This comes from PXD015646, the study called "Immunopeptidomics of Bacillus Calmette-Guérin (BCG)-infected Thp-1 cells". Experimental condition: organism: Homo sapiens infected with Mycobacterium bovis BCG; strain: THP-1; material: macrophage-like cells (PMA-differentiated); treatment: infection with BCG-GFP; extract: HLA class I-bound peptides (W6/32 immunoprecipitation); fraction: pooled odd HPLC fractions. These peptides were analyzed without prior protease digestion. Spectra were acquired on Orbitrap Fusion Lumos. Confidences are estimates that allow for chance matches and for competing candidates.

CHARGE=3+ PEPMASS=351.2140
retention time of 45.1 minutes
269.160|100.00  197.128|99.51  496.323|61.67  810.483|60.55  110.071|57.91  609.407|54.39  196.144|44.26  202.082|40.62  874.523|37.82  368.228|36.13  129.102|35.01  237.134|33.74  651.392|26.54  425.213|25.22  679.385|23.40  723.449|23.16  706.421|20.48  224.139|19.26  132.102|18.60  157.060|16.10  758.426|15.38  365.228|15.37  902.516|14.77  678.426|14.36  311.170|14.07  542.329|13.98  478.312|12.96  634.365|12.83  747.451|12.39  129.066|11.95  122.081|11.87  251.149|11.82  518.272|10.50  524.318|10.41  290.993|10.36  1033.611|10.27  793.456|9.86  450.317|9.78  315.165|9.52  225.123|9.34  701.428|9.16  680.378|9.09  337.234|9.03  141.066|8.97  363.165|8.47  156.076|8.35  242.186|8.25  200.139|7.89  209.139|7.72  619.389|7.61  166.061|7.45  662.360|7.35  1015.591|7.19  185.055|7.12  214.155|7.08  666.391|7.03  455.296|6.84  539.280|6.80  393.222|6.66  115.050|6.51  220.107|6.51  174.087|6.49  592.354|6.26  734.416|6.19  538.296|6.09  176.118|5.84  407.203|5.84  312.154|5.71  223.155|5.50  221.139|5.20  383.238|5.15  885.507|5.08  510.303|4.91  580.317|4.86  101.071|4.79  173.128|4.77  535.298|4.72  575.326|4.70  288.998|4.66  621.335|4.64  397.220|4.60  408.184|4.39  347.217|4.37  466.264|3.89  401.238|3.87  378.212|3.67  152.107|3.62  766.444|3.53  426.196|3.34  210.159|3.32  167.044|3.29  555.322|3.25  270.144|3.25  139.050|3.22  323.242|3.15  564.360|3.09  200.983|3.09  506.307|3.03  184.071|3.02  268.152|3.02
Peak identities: 101.07 a(1); 110.07 Imm-H; 132.10 y(1); 174.09 int(SN-CO); 184.07 int(SN-H2O); 202.08 int(SN); 209.14 int(VH-CO); 214.16 a(2); 224.14 b(2)-H2O; 225.12 b(2)-NH3; 237.13 int(VH); 242.19 int(LK); 251.15 y(2)-H2O; 269.16 y(2); 311.17 b(3)-H2O; 312.15 b(3)-NH3; 315.17 int(LSN); 365.23 int(KVH); 368.23 y(3); 383.24 b(7)-H2O++; 425.21 b(4)-H2O; 426.20 b(4)-NH3; 455.30 int(NLKV); 478.31 y(4)-H2O; 496.32 y(4); 538.30 b(5)-H2O; 539.28 b(5)-NH3; 609.41 y(5); 666.39 b(6)-H2O; 706.42 y(6)-NH3; 723.45 y(6); 766.44 b(7)-NH3; 793.46 y(7)-NH3; 810.48 y(7); 902.52 b(8)-H2O
Best candidate: QLSNLKVHL
Estimated probability: 99%
Formula: C47H82N14O13; Calculated mass: 1050.6186 Da; Matched intensity: 52%; Cleavages seen: 7 of 8; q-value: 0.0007; Measured neutral mass: 1050.620 Da; Order not fixed by the main ion series: Q1-L2